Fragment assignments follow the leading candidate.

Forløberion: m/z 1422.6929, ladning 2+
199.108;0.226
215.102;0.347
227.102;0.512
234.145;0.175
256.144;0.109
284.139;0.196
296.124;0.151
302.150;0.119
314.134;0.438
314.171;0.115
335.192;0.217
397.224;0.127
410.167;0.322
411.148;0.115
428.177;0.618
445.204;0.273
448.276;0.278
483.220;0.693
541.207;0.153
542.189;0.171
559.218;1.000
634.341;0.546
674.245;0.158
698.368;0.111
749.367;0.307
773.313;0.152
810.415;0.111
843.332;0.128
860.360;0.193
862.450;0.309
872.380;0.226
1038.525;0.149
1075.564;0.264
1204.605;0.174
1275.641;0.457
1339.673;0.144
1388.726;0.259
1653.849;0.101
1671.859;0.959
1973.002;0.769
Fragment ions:
m/z 199.11: int(PE-CO)
m/z 215.10: b2
m/z 227.10: int(PE)
m/z 234.15: y2
m/z 256.14: int(PW-CO)
m/z 284.14: int(PW)
m/z 296.12: int(PES-H2O)
m/z 302.15: int(PGF)
m/z 314.13: int(PES)
m/z 314.17: b3
m/z 335.19: y3
m/z 397.22: int(PWL)
m/z 428.18: int(PESN)
m/z 448.28: y4
m/z 559.22: int(PESNM)
m/z 634.34: y6
m/z 698.37: int(PGFPWL)
m/z 749.37: y7
m/z 862.45: y8
m/z 872.38: b8
m/z 1075.56: y10
m/z 1204.61: y11
m/z 1275.64: y12
m/z 1388.73: y13
m/z 1653.85: y15-H2O
m/z 1671.86: y15
m/z 1973.00: y18
Suggested sequence: DVVPESNMPGFPWLAENVLDGELTSK, very strong, 99%
PTMs: none
Molecular formula: C127H194N30O42S
Theoretical neutral mass: 2843.3688 Da
Protein: Mono-heme cytochrome c (fixO, B6ELT1)
Location: 132-157
Observed mass: 2843.371 Da
Order not shown by the fragments: D1-V2, P4-M8, P9-F11, P12-W13, N17-V18, G21-E22, S25-K26

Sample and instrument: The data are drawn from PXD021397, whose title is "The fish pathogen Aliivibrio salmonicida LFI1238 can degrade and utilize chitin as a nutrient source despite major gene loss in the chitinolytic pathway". The sample was taken from Aliivibrio salmonicida LFI1238. Conditions of this sample: strain: LFI1238; medium: minimal medium with 1% beta-chitin as sole carbon source; time: mid-exponential phase. The protease used was trypsin. MS2 spectra: HCD, acquired on Q Exactive.